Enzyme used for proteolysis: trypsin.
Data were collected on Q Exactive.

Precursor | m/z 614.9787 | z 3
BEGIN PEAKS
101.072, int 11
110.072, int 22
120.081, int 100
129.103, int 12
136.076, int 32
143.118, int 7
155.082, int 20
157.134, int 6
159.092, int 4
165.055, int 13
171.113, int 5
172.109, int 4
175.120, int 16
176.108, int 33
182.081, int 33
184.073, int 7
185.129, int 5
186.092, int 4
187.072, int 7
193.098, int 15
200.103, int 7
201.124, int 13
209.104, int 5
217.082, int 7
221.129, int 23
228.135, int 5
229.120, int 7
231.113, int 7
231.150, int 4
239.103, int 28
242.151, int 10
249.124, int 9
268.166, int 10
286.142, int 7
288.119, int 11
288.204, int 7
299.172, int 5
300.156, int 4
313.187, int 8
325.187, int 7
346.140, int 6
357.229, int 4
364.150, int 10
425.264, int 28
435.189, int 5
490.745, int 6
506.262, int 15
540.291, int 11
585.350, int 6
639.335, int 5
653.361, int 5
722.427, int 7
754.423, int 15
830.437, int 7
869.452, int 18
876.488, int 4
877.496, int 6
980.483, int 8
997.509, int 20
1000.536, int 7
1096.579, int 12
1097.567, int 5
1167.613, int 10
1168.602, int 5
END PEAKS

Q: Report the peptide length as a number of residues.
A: Number of residues: 16.

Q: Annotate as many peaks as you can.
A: {"175.120": "y1", "288.204": "y2", "425.264": "y3", "540.291": "y4", "754.423": "y6", "869.452": "y7", "997.509": "y8", "1096.579": "y9", "1167.613": "y10", "249.124": "b2", "364.150": "b3", "435.189": "b4", "980.483": "y8-17", "490.745": "y8-17^2", "639.335": "y11-18^2", "231.113": "b2-18", "346.140": "b3-18", "221.129": "a2", "143.118": "internal AV-28", "157.134": "internal AI-28", "171.113": "internal AV", "172.109": "internal QA-28", "185.129": "internal AI", "187.072": "internal DA", "200.103": "internal QA", "201.124": "internal ID-28", "217.082": "internal TD", "228.135": "internal VQ", "229.120": "internal ID", "242.151": "internal IQ", "288.119": "internal TDA", "299.172": "internal QAV", "300.156": "internal DAI", "313.187": "internal AIQ", "101.072": "Imm-Q", "110.072": "Imm-H", "120.081": "Imm-F"}

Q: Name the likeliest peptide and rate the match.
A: FTDAIQAVQDTIDHIR
Certainty: highly likely

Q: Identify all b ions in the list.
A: b2, b3 and b4.

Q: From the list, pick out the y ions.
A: y1, y2, y3, y4, y6, y7, y8, y9 and y10.

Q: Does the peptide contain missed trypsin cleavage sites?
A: Missed sites: 0.

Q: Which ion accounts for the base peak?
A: That's Imm-F at m/z 120.081, in other words the immonium ion of phenylalanine.